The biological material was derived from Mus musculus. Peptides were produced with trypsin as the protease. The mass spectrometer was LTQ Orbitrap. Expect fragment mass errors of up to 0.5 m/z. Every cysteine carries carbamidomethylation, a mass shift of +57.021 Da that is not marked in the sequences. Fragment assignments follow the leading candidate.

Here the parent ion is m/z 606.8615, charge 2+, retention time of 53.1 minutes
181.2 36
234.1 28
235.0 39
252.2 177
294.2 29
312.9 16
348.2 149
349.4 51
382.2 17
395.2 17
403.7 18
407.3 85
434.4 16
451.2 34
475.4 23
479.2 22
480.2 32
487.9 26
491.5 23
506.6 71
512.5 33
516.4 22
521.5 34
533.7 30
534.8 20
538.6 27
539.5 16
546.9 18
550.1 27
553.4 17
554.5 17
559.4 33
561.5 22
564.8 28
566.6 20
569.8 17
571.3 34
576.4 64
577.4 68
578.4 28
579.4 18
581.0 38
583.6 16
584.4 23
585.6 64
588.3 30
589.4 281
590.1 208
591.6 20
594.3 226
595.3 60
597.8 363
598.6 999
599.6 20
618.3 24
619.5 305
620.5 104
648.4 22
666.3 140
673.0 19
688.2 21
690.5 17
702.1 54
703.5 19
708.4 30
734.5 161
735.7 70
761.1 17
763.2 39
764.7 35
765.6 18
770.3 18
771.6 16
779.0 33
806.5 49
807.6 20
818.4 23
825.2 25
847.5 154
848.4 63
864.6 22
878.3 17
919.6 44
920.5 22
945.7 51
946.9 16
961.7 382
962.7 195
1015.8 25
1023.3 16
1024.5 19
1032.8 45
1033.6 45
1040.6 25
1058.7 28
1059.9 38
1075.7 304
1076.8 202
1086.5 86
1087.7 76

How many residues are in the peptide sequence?
Residue count: 10.

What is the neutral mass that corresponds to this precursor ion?
Take the m/z, subtract 1.00728, multiply what remains by 2, and you get 1211.708 Da.

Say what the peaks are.
181.2,y1
234.1,b2-18
252.2,b2
294.2,y2
348.2,b3-18
407.3,y3
479.2,b4
506.6,y4
576.4,b5-18
594.3,b5
595.3,b5+i
597.8,prec-18^2
619.5,y5
620.5,y5+i
734.5,y6
806.5,b7
807.6,b7+i
847.5,y7
848.4,y7+i
919.6,b8
920.5,b8+i
961.7,y8
962.7,y8+i
1032.8,b9
1058.7,y9-17
1075.7,y9
1076.8,y9+i

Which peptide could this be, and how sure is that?
HNNLDLVIIR(+6.02)
Match confidence: confident, 99%
Could also be: none in contention